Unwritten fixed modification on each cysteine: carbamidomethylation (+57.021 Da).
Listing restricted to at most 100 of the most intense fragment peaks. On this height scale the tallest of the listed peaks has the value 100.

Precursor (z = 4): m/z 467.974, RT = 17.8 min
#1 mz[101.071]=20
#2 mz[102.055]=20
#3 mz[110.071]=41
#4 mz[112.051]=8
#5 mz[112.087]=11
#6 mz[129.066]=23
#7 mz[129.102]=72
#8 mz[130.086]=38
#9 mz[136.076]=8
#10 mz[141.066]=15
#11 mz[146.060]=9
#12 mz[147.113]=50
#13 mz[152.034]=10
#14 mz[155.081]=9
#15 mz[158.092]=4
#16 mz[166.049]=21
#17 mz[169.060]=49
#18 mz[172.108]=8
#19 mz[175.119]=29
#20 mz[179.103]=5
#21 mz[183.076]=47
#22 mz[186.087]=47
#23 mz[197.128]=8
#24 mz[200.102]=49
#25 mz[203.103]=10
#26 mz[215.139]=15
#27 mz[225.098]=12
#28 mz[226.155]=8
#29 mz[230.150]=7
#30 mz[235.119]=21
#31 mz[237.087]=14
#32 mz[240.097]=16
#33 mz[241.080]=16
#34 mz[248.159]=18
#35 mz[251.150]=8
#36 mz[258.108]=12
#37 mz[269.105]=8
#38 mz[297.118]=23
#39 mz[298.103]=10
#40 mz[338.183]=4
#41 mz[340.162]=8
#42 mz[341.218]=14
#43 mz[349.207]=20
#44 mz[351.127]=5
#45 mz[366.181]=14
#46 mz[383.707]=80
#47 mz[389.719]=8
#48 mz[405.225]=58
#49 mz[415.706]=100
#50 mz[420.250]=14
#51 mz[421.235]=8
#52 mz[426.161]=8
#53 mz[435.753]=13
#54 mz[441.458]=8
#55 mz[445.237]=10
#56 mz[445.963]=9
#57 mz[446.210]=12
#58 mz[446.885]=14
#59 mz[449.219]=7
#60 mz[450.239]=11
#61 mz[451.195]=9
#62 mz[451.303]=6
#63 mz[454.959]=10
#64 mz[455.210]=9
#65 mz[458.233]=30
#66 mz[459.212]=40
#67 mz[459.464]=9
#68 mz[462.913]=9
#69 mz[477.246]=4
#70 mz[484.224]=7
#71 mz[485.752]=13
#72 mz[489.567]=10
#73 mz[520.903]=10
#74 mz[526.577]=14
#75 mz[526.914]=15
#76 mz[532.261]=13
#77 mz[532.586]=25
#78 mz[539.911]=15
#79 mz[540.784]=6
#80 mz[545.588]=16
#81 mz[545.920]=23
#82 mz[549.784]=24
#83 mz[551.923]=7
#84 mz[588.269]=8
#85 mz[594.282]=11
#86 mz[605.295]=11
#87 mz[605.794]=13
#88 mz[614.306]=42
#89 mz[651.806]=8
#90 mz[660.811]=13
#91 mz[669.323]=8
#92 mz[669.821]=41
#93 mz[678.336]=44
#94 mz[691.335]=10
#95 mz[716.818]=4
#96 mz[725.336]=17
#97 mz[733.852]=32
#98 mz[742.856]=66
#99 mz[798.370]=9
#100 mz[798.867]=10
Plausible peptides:
  AQGQEQEQERQHATTK, probability 0.99
Calculated monoisotopic mass: 1867.8773 Da
Cleavages seen: 10 of 15
Protein match: E3 ubiquitin-protein ligase RNF25 (RNF25, Q96BH1)
Peak assignments: 147.113: y(1) +K, 248.159: y(2) +T, 349.207: y(3) +T, 421.235: y(7)^2+, 485.752: y(8)^2+ +E, 549.784: y(9)^2+ +Q, 614.306: y(10)^2+ +E, 678.336: y(11)^2+ +Q, 742.856: y(12)^2+ +E, 200.102: b(2) +AQ, 129.102: y(1)-18, 130.086: y(1)-17, 230.150: y(2)-18, 477.246: y(8)-17^2+, 540.784: y(9)-18^2+, 605.295: y(10)-18^2+, 605.794: y(10)-17^2+, 669.821: y(11)-17^2+, 733.852: y(12)-18^2+, 798.370: y(13)-17^2+, 183.076: b(2)-17, 240.097: b(3)-17, 716.818: b(12)-17^2+, 172.108: a(2), 101.071: immonium Q, 102.055: immonium E, 110.071: immonium H, 112.087: immonium R-17, 798.867: y(13)-17^2+ iso1

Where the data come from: Sample source (organism): Homo sapiens. Sample conditions: material: cell line; strain: TYKNUCP. Proteolysis was carried out with trypsin. Fragmentation was carried out by HCD.